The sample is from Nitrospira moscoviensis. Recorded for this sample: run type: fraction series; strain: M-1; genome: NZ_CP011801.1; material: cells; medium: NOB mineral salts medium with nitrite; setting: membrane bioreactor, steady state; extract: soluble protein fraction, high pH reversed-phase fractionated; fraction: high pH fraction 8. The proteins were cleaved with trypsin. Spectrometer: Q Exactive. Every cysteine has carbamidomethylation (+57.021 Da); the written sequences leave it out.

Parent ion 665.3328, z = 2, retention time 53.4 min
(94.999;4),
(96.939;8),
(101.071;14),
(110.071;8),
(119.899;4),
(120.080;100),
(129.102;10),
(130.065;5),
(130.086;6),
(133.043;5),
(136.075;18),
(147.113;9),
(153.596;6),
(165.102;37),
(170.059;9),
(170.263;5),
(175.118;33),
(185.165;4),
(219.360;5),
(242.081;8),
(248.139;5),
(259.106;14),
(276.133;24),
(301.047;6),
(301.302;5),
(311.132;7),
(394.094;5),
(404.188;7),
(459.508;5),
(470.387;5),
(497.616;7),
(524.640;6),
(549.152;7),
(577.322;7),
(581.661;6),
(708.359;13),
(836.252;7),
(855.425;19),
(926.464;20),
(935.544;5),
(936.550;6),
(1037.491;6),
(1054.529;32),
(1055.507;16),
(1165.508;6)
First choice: FQQAFMTSTLR, probability 99%
Modified residues: none | Molecular formula: C59H92N16O17S | Mass error: -2.8 ppm | Source protein: Glycerol-3-phosphate dehydrogenase [NAD(P)+] (gpsA, A0A0K2G7I1) | Precursor neutral mass: 1328.651 Da | Residues the ladder does not order: F1-Q2, T7-L10
Fragment annotation: immonium F 120.080, y1 175.118, y9 1054.529, b2 276.133, y8 926.464, y7 855.425, b2-NH3 259.106, immonium Q 101.071, y6 708.359, b3 404.188, y5 577.322, y9-NH3 1037.491, a2 248.139